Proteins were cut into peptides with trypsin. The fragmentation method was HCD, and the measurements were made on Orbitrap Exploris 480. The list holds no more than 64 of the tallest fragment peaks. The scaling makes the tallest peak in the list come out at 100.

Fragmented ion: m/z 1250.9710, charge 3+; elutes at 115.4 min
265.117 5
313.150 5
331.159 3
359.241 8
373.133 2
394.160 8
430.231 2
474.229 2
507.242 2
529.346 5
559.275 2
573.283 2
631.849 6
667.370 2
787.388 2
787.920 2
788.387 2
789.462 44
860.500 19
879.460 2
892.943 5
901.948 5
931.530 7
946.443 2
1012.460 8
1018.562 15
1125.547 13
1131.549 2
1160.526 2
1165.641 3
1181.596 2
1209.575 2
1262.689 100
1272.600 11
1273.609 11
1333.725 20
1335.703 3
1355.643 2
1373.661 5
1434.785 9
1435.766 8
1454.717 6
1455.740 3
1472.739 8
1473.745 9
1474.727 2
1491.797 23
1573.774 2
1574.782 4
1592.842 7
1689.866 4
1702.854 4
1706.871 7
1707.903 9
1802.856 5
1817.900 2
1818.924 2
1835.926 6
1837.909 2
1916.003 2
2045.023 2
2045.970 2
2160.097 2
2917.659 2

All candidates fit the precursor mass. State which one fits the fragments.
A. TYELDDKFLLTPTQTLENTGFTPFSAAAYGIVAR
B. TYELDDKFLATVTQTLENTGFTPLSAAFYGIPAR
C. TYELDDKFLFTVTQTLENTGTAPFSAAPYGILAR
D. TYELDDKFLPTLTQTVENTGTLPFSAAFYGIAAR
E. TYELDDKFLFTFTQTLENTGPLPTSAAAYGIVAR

C - TYELDDKFLFTVTQTLENTGTAPFSAAPYGILAR.

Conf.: 0.99
Identified fragments: y3+ 359.241 | y5+ 529.346 | y7+ 789.462 | y8+ 860.500 | y9+ 931.530 | y10+ 1018.562 | y11+ 1165.641 | y12+ 1262.689 | y12++ 631.849 | y13+ 1333.725 | y13++ 667.370 | y14+ 1434.785 | y15+ 1491.797 | y16+ 1592.842 | y17+ 1706.871 | y18+ 1835.926 | b2+ 265.117 | b3+ 394.160 | b4+ 507.242 | b8+ 1012.460 | b9+ 1125.547 | b10+ 1272.600 | b11+ 1373.661 | b12+ 1472.739 | b13+ 1573.774 | b13++ 787.388 | b15+ 1802.856 | b15++ 901.948 | b16+ 1916.003 | b17+ 2045.023 | b21++ 1209.575 | y16-H2O++ 787.920 | y17-NH3+ 1689.866 | y18-H2O+ 1817.900 | y18-NH3+ 1818.924 | y21-H2O+ 2160.097 | b11-H2O+ 1355.643 | b12-H2O+ 1454.717 | b15-H2O++ 892.943 | int TQT-H2O 313.150 | int TQT 331.159 | int TVTQ 430.231 | b10+ M+1 1273.609 | b12+ M+1 1473.745